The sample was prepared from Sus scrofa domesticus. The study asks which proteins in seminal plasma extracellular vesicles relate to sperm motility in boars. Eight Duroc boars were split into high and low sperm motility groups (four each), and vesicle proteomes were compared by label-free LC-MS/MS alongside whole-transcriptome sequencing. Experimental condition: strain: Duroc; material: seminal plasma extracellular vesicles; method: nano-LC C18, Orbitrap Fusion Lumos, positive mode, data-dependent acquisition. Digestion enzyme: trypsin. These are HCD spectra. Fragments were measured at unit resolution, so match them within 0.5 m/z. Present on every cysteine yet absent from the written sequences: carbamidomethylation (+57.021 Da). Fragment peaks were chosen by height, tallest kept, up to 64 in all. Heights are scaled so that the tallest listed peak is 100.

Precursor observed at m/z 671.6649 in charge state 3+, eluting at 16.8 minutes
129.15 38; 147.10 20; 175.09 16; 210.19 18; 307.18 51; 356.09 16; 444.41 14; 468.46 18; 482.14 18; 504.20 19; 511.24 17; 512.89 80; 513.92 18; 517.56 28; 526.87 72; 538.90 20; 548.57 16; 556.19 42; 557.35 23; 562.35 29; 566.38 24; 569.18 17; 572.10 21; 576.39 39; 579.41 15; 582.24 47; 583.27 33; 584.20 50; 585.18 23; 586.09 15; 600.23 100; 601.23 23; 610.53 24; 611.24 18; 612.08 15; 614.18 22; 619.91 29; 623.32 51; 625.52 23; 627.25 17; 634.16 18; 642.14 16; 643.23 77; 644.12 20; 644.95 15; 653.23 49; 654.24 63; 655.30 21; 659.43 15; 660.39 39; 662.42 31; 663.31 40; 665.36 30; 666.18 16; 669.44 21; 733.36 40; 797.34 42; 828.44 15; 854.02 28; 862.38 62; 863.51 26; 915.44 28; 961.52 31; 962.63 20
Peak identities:
147.10  y1+ +K
307.18  y2+ +C
862.38  y7+
961.52  y8+ +V
468.46  y12+++
611.24  b6+
828.44  b8+ +GC
915.44  b9+ +S
526.87  b10++ +H
576.39  b11++ +V
619.91  b12++ +S
669.44  b13++ +V
733.36  b14++ +Q
797.34  b15++ +Q
854.02  b16++ +L
623.32  b17+++ +C
129.15  y1-H2O+
863.51  y7+ iso1
962.63  y8+ iso1
Best match: AQTRGPGCSHVSVQQLCK (99%)
PTMs: only the fixed ones
Elemental formula: C81H137N29O27S2
Calculated monoisotopic mass: 2011.9680 Da
Error: +2.4 ppm
Explained intensity: 33%
Bonds covered: 11 of 17
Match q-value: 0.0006
Protein match: Cysteine rich secretory protein 1 (CRISP1, A0A8D0S0L0)
Species: Sus scrofa
Precursor neutral mass: 2011.973 Da